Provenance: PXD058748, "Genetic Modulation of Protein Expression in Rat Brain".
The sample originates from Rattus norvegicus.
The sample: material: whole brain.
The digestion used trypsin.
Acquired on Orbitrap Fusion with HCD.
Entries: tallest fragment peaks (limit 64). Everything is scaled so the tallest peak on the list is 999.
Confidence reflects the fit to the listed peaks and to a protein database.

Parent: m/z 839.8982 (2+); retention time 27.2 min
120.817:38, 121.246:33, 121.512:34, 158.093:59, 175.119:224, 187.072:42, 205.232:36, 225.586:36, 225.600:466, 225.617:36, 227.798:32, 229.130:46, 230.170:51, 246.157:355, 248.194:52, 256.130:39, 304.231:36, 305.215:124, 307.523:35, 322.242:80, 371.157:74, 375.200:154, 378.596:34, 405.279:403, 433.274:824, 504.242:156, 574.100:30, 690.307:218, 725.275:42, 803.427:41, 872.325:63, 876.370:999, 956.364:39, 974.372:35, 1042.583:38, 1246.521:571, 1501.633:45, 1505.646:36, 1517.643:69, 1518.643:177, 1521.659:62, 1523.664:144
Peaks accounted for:
158.093,y1-NH3
175.119,y1
187.072,int(GE)
229.130,y2-NH3
246.157,y2
256.130,int(PGT)
305.215,whole tag
371.157,int(PGTD)
375.200,y3
405.279,a1
433.274,b1
504.242,y4
690.307,y6
803.427,b5
876.370,y8
974.372,y9-NH3
1246.521,y12
Leading candidate: (tmtpro)-QPGTDGEGEEEAR (confidence 99%)
Calculated mass: 1677.7767 Da
Precursor mass error: +3.1 ppm
Matched intensity: 71%
Backbone bonds with an ion: 7 of 12
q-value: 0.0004